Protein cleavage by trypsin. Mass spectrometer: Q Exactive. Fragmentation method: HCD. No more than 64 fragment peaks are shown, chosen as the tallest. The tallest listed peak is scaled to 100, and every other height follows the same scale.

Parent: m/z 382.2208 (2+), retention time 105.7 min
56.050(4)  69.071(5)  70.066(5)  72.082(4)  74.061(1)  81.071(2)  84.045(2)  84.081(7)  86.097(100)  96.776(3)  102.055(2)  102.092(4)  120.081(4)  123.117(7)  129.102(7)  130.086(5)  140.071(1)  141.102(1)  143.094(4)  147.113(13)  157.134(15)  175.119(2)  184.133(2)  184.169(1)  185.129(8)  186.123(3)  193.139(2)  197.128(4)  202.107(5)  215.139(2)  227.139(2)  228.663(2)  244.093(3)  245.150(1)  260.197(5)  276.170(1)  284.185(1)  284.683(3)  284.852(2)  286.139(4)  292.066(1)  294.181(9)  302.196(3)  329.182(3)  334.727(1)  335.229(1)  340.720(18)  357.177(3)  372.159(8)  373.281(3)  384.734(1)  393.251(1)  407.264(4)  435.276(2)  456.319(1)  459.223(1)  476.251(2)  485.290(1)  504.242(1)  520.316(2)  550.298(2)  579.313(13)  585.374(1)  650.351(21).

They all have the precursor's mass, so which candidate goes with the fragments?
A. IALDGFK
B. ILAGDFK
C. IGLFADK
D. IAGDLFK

(D)
Count of matched b and y ions: 5 for A, 3 for B, 2 for C and 7 for D.

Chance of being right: 95%
Explained peaks: 84.081 Imm-K-NH3 | 86.097 Imm-L/I | 120.081 Imm-F | 129.102 y1-H2O | 130.086 y1-NH3 | 147.113 y1 | 157.134 a2 | 185.129 b2 | 244.093 internal-AGD | 276.170 y2-H2O | 286.139 internal-GDL | 294.181 y2 | 329.182 a4 | 357.177 b4 | 407.264 y3 | 579.313 y5 | 650.351 y6